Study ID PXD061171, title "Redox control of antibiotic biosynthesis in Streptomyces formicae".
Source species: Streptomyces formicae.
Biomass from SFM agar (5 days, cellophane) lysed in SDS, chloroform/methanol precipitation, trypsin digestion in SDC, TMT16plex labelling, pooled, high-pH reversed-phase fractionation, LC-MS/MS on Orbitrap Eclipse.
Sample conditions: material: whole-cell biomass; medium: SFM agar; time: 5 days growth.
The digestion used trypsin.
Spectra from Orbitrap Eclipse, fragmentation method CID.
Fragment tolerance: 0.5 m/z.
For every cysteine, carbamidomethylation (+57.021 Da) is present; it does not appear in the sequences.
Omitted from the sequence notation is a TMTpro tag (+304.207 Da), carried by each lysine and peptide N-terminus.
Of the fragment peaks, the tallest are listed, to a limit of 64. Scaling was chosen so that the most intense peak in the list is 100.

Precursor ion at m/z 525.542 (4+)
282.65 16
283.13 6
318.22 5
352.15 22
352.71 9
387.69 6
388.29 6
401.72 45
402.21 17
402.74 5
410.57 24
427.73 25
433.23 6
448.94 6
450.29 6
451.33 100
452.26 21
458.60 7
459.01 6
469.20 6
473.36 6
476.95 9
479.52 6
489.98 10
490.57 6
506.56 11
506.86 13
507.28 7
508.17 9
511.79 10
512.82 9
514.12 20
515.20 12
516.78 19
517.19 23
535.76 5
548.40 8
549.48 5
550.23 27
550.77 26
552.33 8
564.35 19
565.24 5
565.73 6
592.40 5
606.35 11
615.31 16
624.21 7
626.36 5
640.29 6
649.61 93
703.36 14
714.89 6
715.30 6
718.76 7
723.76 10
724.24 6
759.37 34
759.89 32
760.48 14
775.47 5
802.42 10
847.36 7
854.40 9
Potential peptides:
- WDPVNLTCSSALK (confidence 99%)
Modified residues: only the fixed ones | Calculated mass: 2098.1378 Da | Cleavages seen: 7 of 12 | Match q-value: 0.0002 | Organism: Streptomyces formicae
Ions assigned: {"451.33": "y(1) +K", "564.35": "y(2) +L", "535.76": "y(7)^2", "592.40": "y(8)^2 +L", "649.61": "y(9)^2 +N", "606.35": "b(2) +WD", "703.36": "b(3) +P", "802.42": "b(4) +V", "401.72": "b(4)^2", "759.37": "b(11)-H2O^2", "452.26": "y(1) 13C", "565.24": "y(2) 13C"}